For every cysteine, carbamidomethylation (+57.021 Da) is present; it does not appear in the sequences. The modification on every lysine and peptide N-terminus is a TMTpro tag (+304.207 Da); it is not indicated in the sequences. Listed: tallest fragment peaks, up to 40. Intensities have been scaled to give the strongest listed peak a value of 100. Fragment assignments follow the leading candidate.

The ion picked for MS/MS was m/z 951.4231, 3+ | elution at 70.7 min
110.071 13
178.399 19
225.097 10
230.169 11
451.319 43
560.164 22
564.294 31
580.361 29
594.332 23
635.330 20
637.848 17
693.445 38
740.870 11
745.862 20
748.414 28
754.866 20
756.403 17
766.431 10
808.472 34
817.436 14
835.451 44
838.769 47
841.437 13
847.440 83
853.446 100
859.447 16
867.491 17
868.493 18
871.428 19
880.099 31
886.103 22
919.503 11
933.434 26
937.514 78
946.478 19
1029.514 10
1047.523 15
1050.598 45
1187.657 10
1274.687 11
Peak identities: y1 at 451.319, y2 at 580.361, y3 at 693.445, y4 at 808.472, y5 at 937.514, y6 at 1050.598, y7 at 1187.657, y7^2+ at 594.332, y8 at 1274.687, y8^2+ at 637.848, b3 at 564.294, b4 at 635.330, b5 at 748.414, b6 at 835.451, y5-H2O at 919.503, b6-H2O at 817.436, b7-H2O at 946.478, b8-H3PO4 at 1047.523, int(SH) at 225.097, Imm-H at 110.071
Proposed peptide: GSDALSET(ph)S(ph)S(ph)VSHIEDLEK
P(correct): 0.65
Close rivals: GSDALS(ph)ETS(ph)S(ph)VSHIEDLEK 0.25
Protein match: Pyridoxal-dependent decarboxylase domain-containing protein 1 (PDXDC1, Q6P996)
Location: 713-731

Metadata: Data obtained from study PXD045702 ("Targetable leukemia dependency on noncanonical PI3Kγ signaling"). Sample: Homo sapiens. Conditions of this sample: extract: phosphopeptide enrichment (Fe-NTA). The digestion used trypsin. Fragment spectra were generated by HCD and measured on Orbitrap Fusion Lumos.